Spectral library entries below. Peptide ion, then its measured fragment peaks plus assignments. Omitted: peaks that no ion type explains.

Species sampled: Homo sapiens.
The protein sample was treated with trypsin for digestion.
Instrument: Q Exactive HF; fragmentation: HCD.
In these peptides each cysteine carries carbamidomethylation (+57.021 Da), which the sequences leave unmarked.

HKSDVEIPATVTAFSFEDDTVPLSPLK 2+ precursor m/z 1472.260
809.4146  100 b7
2135.1064  85 y20
654.4189  67 y6
1463.7362  29 prec-NH3 2+
696.3311  25 b6
2290.1140  21 b21
357.2505  16 y3
266.1611  15 b2
1766.8984  14 y16
781.4219  13 a7
791.4054  13 b7-H2O
1463.2474  12 prec-H2O 2+
567.2885  12 b5
854.5378  12 y8
1177.6271  12 b11
1447.7318  12 y13
444.2827  12 y4
969.5648  12 y9
2248.2046  10 y21
1594.8000  9 y14
468.2216  9 b4
1349.6992  8 b13
977.5082  7 b9
1496.7765  7 b14
2678.3650  6 y25
1665.8354  6 y15
2117.0723  6 y20-H2O
1078.5531  6 b10
1966.9886  6 y18
2377.2427  6 y22
248.1506  5 b2-H2O
1865.9612  5 y17
Confidence: 99%